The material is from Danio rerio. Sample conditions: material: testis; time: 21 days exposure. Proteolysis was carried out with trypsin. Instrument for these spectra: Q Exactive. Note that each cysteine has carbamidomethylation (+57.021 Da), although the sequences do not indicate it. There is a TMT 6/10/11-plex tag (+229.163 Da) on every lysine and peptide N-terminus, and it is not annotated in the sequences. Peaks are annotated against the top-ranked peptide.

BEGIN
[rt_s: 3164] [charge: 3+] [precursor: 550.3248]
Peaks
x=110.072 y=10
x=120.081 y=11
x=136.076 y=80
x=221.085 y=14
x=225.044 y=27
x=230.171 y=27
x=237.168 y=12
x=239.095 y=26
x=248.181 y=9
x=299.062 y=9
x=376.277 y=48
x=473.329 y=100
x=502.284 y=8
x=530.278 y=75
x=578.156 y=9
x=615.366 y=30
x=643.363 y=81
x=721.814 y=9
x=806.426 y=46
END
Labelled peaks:
376.28	y1+
473.33	y2+
237.17	y2++
530.28	b3+
643.36	b4+
806.43	b5+
502.28	a3+
615.37	a4+
136.08	immonium Y
230.17	tag ion
Best match: DANLYISGLPK
Conf.: 99%
Runners-up: -
Calculated monoisotopic mass: 1647.9602 Da
Error: -4.6 ppm
Bond coverage: 5 of 10
Neutral mass: 1647.953 Da